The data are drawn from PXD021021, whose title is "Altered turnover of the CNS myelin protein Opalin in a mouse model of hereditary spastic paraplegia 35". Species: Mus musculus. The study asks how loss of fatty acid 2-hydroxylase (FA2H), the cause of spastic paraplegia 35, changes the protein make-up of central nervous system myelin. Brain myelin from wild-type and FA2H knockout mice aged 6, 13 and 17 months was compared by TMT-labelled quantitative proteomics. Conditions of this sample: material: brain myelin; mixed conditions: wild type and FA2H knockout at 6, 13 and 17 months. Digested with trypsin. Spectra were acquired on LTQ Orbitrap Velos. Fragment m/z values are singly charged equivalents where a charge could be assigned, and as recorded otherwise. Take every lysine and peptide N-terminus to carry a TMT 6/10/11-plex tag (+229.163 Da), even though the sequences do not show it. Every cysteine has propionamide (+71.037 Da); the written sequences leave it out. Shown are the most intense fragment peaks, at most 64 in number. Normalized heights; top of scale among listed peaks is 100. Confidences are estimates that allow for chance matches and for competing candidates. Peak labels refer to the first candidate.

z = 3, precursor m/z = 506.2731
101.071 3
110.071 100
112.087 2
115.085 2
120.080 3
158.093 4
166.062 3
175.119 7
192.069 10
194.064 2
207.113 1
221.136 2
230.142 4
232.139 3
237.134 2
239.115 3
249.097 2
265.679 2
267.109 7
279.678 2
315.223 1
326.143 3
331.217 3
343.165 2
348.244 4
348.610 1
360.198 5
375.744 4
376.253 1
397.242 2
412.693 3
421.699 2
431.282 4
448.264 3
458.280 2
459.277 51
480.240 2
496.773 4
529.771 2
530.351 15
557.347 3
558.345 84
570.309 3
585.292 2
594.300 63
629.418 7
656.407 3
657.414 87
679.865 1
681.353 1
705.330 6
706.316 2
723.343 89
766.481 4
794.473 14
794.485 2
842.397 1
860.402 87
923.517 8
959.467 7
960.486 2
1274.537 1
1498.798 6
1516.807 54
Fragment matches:
y1 +R 175.119
y2 +G 232.139
y3 +Q 360.198
y5 +SF 594.300
y6 +E 723.343
y7 +H 860.402
y8 +V 959.467
y8^2 480.240
y9^2 +V 529.771
b1 +T 331.217
b2 +Q 459.277
b3 +V 558.345
b4 +V 657.414
b5 +H 794.473
b6 +E 923.517
y1-17 158.093
y6-18 705.330
y6-17 706.316
y7-18 842.397
y7-18^2 421.699
y10-17^2 585.292
b7-18^2 496.773
b8-18^2 570.309
a2 431.282
a3 530.351
a4 629.418
a5 766.481
precursor 1516.807
internal VH 237.134
internal HE-28 239.115
internal HE-18 249.097
internal HE 267.109
Imm-Q 101.071
Imm-H 110.071
Imm-R-17 112.087
Imm-F 120.080
Assignment: TQVVHESFQGR
Certainty: 99%
Molecular formula: C63[13C]4H106N19[15N]O20 | Share of listed intensity explained: 91% | Cleavages seen: 9 of 10 | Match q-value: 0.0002 | Protein: Myelin-associated glycoprotein (Mag, P20917) | Residues: 78-88 | Organism: Mus musculus | Observed mass: 1515.797 Da | Order taken from the database: S7-F8